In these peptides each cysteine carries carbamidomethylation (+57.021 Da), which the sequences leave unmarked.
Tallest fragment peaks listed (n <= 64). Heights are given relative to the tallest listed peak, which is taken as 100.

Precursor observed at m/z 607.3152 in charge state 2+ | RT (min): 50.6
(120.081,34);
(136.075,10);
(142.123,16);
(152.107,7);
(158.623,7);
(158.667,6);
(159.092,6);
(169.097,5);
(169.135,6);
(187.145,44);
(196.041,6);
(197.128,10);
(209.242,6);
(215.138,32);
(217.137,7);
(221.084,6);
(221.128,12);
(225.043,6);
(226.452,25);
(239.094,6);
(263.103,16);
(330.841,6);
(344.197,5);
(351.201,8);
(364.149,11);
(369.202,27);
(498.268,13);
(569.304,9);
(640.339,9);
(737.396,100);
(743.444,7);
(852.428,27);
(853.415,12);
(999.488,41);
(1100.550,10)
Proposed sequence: LTFDPAAFGFK
Reliability: 99%
Alternative assignments: none in contention
PTMs: none
Molecular formula: C60H84N12O15
Cleavages seen: 8 of 10
Peaks accounted for: 737.396 -> y7; 187.145 -> a2; 999.488 -> y9; 120.081 -> immonium F; 215.138 -> b2; 852.428 -> y8; 369.202 -> y7 2+; 263.103 -> int FD; 498.268 -> y4; 364.149 -> int TFD; 1100.550 -> y10; 197.128 -> b2-H2O; 569.304 -> y5; 640.339 -> y6; 351.201 -> y3; 344.197 -> b3-H2O; 169.097 -> int PA

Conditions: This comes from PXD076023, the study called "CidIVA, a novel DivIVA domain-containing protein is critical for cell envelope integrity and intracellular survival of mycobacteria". Conditions of this sample: organism: Mycobacterium smegmatis; material: cell lysate immunoprecipitate; treatment: anti-FLAG pull-down; time: 12 h growth. The protease here was trypsin. Spectra from orbitrap, fragmentation method HCD.